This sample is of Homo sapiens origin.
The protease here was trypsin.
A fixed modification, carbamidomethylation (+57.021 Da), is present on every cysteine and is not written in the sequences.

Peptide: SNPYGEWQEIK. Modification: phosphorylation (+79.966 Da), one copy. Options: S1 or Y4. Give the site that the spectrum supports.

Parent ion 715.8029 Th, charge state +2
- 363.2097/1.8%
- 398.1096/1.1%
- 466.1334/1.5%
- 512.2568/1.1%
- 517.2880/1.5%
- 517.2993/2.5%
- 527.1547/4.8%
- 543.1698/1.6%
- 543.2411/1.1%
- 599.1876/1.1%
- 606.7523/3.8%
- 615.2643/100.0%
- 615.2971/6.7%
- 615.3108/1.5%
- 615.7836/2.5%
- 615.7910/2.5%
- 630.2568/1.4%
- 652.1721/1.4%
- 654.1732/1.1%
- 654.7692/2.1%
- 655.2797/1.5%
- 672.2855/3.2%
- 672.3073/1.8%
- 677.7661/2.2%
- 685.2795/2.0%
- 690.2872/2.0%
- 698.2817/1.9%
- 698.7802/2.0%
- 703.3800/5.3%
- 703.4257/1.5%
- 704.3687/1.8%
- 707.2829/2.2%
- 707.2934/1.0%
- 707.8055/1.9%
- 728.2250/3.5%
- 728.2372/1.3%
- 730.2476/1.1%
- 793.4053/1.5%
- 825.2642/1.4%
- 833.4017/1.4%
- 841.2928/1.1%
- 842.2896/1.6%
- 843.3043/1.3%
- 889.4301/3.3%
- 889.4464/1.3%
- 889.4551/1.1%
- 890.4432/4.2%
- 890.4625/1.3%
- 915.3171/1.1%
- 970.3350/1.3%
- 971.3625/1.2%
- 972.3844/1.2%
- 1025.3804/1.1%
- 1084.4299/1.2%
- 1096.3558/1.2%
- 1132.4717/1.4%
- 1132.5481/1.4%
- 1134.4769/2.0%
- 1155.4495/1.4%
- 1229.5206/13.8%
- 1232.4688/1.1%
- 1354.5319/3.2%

Y4 accounts for y(9)²⁺ at 615.2643, y(10)²⁺ at 672.2855 and y(9) at 1229.5206, which S1 cannot do. Site: Y4. Peptide: SNPY[Phospho]GEWQEIK.

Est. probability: 0.99
Marked peaks: 517.2993: y(4) | 703.3800: y(5) +W | 889.4464: y(7) +GE | 1132.4717: y(8) +Y[Phospho] | 1229.5206: y(9) +P | 615.2643: y(9)²⁺ | 672.2855: y(10)²⁺ +N | 599.1876: b(5) | 728.2250: b(6) +E | 606.7523: y(9)-NH3²⁺ | 707.2934: prec-NH3²⁺ | 398.1096: internal-PY[Phospho]G | 527.1547: internal-PY[Phospho]GE | 841.2928: internal-PY[Phospho]GEWQ